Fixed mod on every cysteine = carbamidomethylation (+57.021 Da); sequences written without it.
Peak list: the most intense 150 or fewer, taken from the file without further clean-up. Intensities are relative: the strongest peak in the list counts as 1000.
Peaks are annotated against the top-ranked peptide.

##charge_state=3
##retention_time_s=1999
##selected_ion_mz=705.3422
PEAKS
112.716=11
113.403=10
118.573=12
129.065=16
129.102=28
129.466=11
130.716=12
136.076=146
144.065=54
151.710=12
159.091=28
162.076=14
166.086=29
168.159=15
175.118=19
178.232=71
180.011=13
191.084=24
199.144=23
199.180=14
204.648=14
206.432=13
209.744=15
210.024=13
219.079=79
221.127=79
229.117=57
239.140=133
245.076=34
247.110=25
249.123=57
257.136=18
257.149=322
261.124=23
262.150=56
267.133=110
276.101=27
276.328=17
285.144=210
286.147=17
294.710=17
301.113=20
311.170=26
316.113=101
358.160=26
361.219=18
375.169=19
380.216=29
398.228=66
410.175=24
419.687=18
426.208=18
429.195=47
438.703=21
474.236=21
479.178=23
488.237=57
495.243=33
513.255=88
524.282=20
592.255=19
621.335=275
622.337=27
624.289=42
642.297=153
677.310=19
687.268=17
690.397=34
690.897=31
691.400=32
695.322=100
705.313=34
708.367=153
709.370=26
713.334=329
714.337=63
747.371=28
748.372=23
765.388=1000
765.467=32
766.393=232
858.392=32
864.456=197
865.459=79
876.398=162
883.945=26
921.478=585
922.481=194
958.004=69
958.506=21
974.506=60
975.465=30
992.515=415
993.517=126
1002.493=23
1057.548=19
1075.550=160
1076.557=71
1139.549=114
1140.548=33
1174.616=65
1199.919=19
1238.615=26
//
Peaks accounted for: int(AG) 129.065, imm. Y 136.076, a1 144.065, y1 175.118, int(M[Oxidation]A-CO) 191.084, int(M[Oxidation]A) 219.079, int(LD) 229.117, int(DE) 245.076, int(VM[Oxidation]) 247.110, a2 257.149, int(PY) 261.124, y2 262.150, b2-H2O 267.133, int(M[Oxidation]AG) 276.101, b2 285.144, b2 isotope 286.147, y5++ 311.170, int(DEA) 316.113, int(LDE) 358.160, y3 361.219, int(VM[Oxidation]AG) 375.169, b3-H2O 380.216, b3 398.228, int(YVM[Oxidation]) 410.175, int(LDEA) 429.195, int(DEAY) 479.178, b4-H2O 495.243, b4 513.255, y4 524.282, y5 621.335, y5 isotope 622.337, b5-H2O 624.289, b5 642.297, b6-H2O 695.322, y6 708.367, y6 isotope 709.370, b6 713.334, b6 isotope 714.337, y7-H2O 747.371, y7-H2O isotope 748.372, y7 765.388, y7 isotope 766.393, b7-H2O 858.392, y8 864.456, y8 isotope 865.459, b7 876.398, y9 921.478, y9 isotope 922.481, y10-H2O 974.506, b8 975.465, y10 992.515, y10 isotope 993.517, y11-CH4SO 1075.550, y11-CH4SO isotope 1076.557, y11 1139.549, y11 isotope 1140.548, y12-CH4SO 1174.616, y12 1238.615
Best match: [Acetyl]-EILDEAYVM[Oxidation]AGVGSPYVSR, 0.80; or none of these, 0.20
Neutral mass: 2113.005 Da

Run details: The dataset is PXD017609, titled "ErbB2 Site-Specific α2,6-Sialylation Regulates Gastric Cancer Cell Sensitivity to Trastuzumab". Biological source: Homo sapiens. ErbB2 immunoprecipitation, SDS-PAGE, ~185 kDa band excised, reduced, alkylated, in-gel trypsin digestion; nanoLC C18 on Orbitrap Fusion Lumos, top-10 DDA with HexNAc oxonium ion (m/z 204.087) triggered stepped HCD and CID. Recorded for this sample: material: ErbB2 immunoprecipitate, gel band. The peptides come from proteins digested with trypsin. The method of fragmentation was HCD.